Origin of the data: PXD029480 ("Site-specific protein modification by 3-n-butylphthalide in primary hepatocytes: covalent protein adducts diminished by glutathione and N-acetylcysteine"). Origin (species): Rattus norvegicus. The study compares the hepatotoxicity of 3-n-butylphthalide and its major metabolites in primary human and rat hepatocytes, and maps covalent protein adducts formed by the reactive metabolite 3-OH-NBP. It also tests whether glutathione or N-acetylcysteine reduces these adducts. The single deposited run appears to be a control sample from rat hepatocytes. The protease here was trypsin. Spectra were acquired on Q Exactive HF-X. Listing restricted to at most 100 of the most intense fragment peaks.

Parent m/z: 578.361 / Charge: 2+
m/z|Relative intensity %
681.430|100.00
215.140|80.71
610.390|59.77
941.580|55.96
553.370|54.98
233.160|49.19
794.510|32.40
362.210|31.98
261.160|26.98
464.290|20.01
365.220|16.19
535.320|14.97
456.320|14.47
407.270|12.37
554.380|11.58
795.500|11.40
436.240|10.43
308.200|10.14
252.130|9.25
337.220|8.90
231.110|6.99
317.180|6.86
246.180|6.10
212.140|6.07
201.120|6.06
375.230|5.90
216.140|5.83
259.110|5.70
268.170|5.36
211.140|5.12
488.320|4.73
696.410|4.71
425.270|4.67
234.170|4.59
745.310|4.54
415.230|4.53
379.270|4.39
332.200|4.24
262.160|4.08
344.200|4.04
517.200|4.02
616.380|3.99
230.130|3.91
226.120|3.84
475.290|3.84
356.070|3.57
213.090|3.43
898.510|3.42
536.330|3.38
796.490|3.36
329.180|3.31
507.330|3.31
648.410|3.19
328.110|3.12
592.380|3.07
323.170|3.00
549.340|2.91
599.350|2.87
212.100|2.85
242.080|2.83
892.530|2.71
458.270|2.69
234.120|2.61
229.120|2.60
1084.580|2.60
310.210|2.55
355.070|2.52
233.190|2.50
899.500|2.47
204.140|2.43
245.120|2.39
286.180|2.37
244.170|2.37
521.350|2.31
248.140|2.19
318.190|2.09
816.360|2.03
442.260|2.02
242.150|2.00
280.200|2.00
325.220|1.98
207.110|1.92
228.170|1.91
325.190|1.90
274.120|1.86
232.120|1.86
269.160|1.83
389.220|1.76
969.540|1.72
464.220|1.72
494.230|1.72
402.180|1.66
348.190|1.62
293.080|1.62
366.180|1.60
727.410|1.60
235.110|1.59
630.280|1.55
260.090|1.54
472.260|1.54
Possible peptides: {"TIFLAGPPLVK": 0.99}
PTMs: none | Intensity explained: 57% | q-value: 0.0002 | Observed mass: 1154.707 Da | Residues the ladder does not order: T1-I2, P8-L9, V10-K11
Matched peaks:
mz,ion
246.180,y2
456.320,y4
553.370,y5
610.390,y6
681.430,y7
794.510,y8
941.580,y9
215.140,b2
362.210,b3
475.290,b4
228.170,y2-H2O
344.200,b3-H2O
892.530,b9-H2O
226.120,int AGP
242.150,int LAG
261.160,int IF
310.210,int PLV
323.170,int AGPP
365.220,int GPPL
389.220,int FLAG